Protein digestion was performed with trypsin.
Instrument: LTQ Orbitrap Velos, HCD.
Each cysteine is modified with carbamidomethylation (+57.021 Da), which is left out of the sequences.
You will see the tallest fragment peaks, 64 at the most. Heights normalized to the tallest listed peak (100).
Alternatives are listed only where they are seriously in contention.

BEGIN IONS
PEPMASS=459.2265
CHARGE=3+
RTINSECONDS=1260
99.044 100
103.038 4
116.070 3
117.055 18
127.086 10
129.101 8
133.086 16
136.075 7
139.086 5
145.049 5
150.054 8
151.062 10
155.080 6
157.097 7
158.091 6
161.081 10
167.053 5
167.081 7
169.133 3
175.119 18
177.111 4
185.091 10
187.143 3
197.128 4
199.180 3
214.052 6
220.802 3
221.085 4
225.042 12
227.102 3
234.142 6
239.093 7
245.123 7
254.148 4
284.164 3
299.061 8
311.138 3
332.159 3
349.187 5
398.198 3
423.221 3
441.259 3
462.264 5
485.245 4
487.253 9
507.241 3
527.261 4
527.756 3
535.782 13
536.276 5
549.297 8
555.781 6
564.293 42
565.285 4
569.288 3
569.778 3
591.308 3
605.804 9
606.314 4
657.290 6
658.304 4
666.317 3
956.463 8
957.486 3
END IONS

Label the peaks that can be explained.
| m/z | ion |
|---|---|
| 158.091 | y1-NH3 |
| 175.119 | y1 |
| 185.091 | b2-CH4SO |
| 245.123 | y2-NH3 |
| 332.159 | y3-NH3 |
| 462.264 | y4 |
| 487.253 | y8^2 |
| 535.782 | y9^2 |
| 555.781 | y10-NH3^2 |
| 564.293 | y10^2 |
| 591.308 | y5 |

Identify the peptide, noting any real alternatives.
TM[+15.9949]GPPREELSSR - secure

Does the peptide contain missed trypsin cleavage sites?
The peptide has 1, after R6.

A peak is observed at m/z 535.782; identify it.
m/z 535.782 = y9^2; the last 9 residues (PPREELSSR), charge 2+.